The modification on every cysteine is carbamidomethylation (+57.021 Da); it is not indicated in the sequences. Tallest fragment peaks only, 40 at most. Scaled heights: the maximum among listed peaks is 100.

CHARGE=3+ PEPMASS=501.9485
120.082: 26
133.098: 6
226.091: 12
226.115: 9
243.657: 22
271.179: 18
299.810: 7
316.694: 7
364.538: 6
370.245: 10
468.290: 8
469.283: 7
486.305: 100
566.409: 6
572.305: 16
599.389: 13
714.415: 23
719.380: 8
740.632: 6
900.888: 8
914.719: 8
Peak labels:
  486.305 y4
  243.657 y4++
  599.389 y5 +I
  714.415 y6 +D
  271.179 b2 +(carb)-VK
  370.245 b3 +V
  572.305 b5 +SD
  719.380 b6 +F
  468.290 y4-H2O
  469.283 y4-NH3
  120.082 imm. F
Leading candidate: (carb)-VKVSDFADIPTLR, probability 45%; alternatively VK(carb)VSDFADIPTLR, probability 40%
Localization is not certain.
Species: Pogona vitticeps

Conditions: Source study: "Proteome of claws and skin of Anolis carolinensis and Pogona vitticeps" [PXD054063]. Species listed for the study: Anolis carolinensis and Pogona vitticeps. Sample conditions: material: back skin. The protease used was trypsin. Acquisition: HCD on Orbitrap Exploris 480.